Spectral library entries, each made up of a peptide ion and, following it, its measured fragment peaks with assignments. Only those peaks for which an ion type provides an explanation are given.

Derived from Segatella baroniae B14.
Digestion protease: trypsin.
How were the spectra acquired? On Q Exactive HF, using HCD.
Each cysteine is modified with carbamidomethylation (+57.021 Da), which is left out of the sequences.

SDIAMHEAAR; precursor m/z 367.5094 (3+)
{84.045, 13} = immonium E-H2O|{86.097, 83} = immonium L/I|{102.056, 10} = immonium E|{104.053, 16} = immonium M
{110.072, 37} = immonium H|{112.088, 7} = immonium R-NH3|{157.134, 13} = int(IA-CO)|{158.093, 14} = y1-NH3
{175.071, 28} = a2|{175.119, 41} = y1|{185.129, 15} = int(IA)|{201.123, 29} = int(DI-CO)
{203.066, 20} = b2|{229.117, 15} = int(DI)|{246.156, 5} = y2|{267.108, 6} = int(HE)
{269.107, 9} = int(MH)|{292.151, 100} = y5++|{300.157, 8} = y8+++|{317.192, 26} = y3
{340.146, 10} = int(AMH)|{357.672, 32} = y6++|{393.190, 40} = y7++|{428.224, 5} = y4-H2O
{446.236, 55} = y4|{449.731, 14} = y8++|{583.295, 68} = y5|{714.335, 31} = y6
{785.373, 30} = y7
Probability correct: 99%

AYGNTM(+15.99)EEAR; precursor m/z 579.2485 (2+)
{136.076, 92} = immonium Y|{175.119, 7} = y1|{207.113, 100} = a2|{235.109, 13} = b2
{246.156, 14} = y2|{292.130, 6} = b3|{376.667, 7} = y6++|{453.687, 8} = y8-NH3++
{504.244, 13} = y4|{587.276, 10} = y5-CH4SO|{651.277, 16} = y5|{688.323, 15} = y6-CH4SO
{752.325, 22} = y6|{859.388, 55} = y8-CH4SO|{866.370, 7} = y7|{905.379, 7} = y8-H2O
{906.362, 17} = y8-NH3|{923.389, 57} = y8
Probability correct: 99%

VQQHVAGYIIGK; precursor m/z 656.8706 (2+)
{101.071, 21} = immonium Q|{110.072, 14} = immonium H|{129.102, 63} = y1-H2O|{130.086, 25} = y1-NH3
{136.076, 82} = immonium Y|{147.113, 58} = y1|{186.124, 20} = y2-H2O|{204.134, 100} = y2
{211.107, 16} = b2-NH3|{228.134, 44} = b2|{317.218, 56} = y3|{356.193, 16} = b3
{365.193, 7} = int(QHV)|{405.213, 19} = int(AGYI)|{430.302, 10} = y4|{465.259, 16} = a4
{479.279, 13} = y9++|{493.253, 28} = b4|{534.800, 24} = y10-NH3++|{564.325, 12} = a5
{592.321, 31} = b5|{598.828, 22} = y11-NH3++|{650.388, 15} = y6|{663.358, 15} = b6
{720.384, 10} = b7|{721.424, 43} = y7|{820.494, 27} = y8|{855.448, 9} = a8
{883.443, 45} = b8|{957.551, 28} = y9|{996.526, 37} = b9|{1068.587, 11} = y10-NH3
{1085.610, 12} = y10|{1109.612, 9} = b10
Probability correct: 99%

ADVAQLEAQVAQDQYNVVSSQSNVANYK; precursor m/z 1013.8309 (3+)
{214.119, 6} = int(NV)|{278.113, 6} = int(YN)|{286.140, 16} = b3|{286.177, 12} = int(VVS)
{299.170, 9} = int(VAQ)|{310.176, 13} = y2|{313.187, 5} = int(AQL)|{424.219, 18} = y3
{442.231, 6} = int(AQLE)|{443.187, 6} = int(AQDQ)|{485.235, 16} = b5|{495.256, 33} = y4
{594.328, 8} = y5|{598.319, 17} = b6|{708.366, 10} = y6|{727.360, 18} = b7
{795.398, 27} = y7|{798.399, 15} = b8|{906.431, 8} = y8-NH3|{923.456, 12} = y8
{926.456, 19} = b9|{1010.489, 30} = y9|{1025.526, 25} = b10|{1096.564, 8} = b11
{1097.521, 100} = y10|{1179.566, 8} = y11-NH3|{1196.589, 73} = y11|{1269.615, 11} = y23-NH3++
{1295.656, 15} = y12|{1409.700, 19} = y13|{1572.773, 8} = y14
Probability correct: 99%